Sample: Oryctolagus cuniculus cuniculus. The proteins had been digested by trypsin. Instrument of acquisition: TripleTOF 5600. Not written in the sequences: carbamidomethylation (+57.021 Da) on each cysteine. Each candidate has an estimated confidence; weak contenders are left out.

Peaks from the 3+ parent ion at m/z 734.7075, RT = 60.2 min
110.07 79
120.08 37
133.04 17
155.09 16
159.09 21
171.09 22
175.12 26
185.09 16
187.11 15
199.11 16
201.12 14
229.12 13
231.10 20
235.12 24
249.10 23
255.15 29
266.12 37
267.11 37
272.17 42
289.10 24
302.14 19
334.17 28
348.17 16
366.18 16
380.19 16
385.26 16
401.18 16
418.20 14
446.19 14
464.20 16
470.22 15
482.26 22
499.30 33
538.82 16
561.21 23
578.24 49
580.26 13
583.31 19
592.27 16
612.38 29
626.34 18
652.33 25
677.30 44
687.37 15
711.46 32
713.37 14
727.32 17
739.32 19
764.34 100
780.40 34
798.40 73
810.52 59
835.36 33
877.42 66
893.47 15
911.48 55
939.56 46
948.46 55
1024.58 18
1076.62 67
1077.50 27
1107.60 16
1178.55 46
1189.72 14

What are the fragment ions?
764.34  y6
798.40  b8
877.42  y7
911.48  b9
948.46  y8
578.24  y4
1178.55  y10
677.30  y5
780.40  b8-H2O
1077.50  y9
175.12  y1
652.33  b7-H2O
289.10  int CQ
561.21  y4-NH3
482.26  int PSPSL
302.14  int TEA
583.31  b6
1024.58  b10
133.04  Imm-C(cam)
185.09  int PS
199.11  b2
401.18  y3-NH3
1107.60  b11-H2O
893.47  b9-H2O
470.22  b5
187.11  int SV
418.20  y3
201.12  int SL

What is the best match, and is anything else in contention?
TPSPSLSQLITEALSVCQDR - confident, 99%

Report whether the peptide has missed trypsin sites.
None.